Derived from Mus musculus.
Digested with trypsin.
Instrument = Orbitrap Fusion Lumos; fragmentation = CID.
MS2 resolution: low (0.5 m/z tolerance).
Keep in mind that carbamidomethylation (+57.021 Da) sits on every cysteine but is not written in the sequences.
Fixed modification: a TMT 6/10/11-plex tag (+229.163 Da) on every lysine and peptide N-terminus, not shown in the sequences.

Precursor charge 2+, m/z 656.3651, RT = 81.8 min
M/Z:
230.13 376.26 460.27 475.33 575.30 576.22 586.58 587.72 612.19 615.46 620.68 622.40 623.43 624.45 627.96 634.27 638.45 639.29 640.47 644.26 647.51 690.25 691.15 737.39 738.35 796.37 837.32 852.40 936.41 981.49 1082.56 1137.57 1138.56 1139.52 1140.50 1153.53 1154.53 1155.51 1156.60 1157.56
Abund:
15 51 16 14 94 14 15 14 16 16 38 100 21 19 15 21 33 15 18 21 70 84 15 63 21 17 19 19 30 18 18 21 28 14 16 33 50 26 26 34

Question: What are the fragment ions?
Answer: 376.26 = y1, 475.33 = y2, 622.40 = y3, 737.39 = y4, 852.40 = y5, 981.49 = y6, 460.27 = b2, 575.30 = b3, 690.25 = b4, 837.32 = b5, 936.41 = b6, 647.51 = precursor-H2O 2+, 576.22 = b3 isotope, 623.43 = y3 isotope, 691.15 = b4 isotope, 738.35 = y4 isotope

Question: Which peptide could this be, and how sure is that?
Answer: {"TEDDFVK": 0.99}